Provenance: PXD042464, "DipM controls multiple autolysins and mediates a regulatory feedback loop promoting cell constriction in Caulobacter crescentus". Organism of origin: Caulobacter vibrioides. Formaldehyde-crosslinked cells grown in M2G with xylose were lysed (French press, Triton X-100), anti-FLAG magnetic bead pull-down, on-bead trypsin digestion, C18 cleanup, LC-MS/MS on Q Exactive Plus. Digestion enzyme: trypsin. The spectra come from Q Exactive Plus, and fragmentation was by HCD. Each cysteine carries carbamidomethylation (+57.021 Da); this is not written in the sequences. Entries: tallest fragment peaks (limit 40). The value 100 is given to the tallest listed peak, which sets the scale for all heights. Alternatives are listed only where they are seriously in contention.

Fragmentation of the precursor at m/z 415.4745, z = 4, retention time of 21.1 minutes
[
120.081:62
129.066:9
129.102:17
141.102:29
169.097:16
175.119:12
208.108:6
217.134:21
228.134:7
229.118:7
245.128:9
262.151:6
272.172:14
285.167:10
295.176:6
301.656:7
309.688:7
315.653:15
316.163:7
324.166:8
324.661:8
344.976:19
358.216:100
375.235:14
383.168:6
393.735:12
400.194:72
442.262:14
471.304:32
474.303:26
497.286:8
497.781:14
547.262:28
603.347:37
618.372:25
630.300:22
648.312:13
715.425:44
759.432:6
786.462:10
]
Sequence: RQDFTQPAPFAKPR
Conf.: firm, 99%
Formula: C75H115N23O20
Precursor mass error: +0.0 ppm
Protein: DUF1353 domain-containing protein (CCNA_00218, A0A0H3C324)
Protein positions: 176-189
Species: Caulobacter vibrioides
Precursor neutral mass: 1657.869 Da
Assigned peaks: {"120.081": "imm. F", "141.102": "int. PA-CO", "169.097": "int. PA", "175.119": "y1", "217.134": "int. PF-CO", "245.128": "int. PF", "272.172": "y2", "285.167": "b2", "295.176": "y8(3+)", "309.688": "y5(2+)", "315.653": "b5-H2O(2+)", "316.163": "int. APF", "324.661": "b5(2+)", "358.216": "y6(2+)", "383.168": "b3-NH3", "393.735": "y7(2+)", "400.194": "b3", "442.262": "y8(2+)", "471.304": "y4", "497.781": "y9-NH3(2+)", "547.262": "b4", "618.372": "y5", "648.312": "b5", "715.425": "y6", "786.462": "y7"}